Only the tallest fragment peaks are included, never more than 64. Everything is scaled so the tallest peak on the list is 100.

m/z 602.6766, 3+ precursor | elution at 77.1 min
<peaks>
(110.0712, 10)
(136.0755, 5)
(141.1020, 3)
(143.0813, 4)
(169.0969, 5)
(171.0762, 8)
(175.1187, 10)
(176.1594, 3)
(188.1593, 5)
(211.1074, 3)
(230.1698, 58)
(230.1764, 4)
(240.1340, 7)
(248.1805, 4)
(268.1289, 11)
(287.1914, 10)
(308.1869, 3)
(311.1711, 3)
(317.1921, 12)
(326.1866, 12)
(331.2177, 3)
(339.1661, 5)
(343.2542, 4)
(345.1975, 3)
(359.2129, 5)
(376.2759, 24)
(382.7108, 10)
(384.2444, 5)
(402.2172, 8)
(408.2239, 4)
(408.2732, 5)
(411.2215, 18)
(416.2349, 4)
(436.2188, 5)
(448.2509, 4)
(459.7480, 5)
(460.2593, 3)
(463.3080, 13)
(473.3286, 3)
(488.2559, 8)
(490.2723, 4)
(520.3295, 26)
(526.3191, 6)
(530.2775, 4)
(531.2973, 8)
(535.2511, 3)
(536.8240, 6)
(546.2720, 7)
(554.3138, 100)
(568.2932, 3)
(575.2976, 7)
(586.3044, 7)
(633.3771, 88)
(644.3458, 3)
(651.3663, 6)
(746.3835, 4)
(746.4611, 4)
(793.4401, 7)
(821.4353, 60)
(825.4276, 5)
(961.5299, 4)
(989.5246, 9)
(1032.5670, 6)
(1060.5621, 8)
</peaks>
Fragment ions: 376.2759 y1 | 463.3080 y2 | 520.3295 y3 | 633.3771 y4 | 317.1921 y4²⁺ | 746.4611 y5 | 287.1914 b1 | 384.2444 b2 | 554.3138 b4 | 651.3663 b5 | 821.4353 b7 | 989.5246 b9 | 1060.5621 b10 | 308.1869 y4-H2O²⁺ | 526.3191 a4 | 793.4401 a7 | 961.5299 a9 | 1032.5670 a10 | 141.1020 PA-CO internal | 143.0813 AA internal | 169.0969 PA internal | 171.0762 P(ox)G internal | 211.1074 PP(ox) internal | 240.1340 PAA internal | 268.1289 PP(ox)G internal | 339.1661 P(ox)GPA internal | 436.2188 PP(ox)GPA internal | 535.2511 PP(ox)GPP(ox)G internal | 230.1698 whole tag
Suggested sequence: (tmt)-GPP(ox)GPP(ox)GPAALP(ox)GSK(tmt)
P(correct): 75%
Alternatives: another sequence or form, probability 25%

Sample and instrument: The sample material stems from Sus scrofa domesticus. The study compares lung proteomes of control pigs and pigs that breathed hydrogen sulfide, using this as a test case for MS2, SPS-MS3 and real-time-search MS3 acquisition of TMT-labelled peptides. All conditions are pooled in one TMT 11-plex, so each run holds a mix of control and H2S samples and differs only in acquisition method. Recorded for this sample: material: lung tissue; tmt mix: control and hydrogen sulfide inhalation lung samples; fraction: fraction 4. Protein cleavage by trypsin. Data were collected with HCD fragmentation on Orbitrap Fusion Lumos.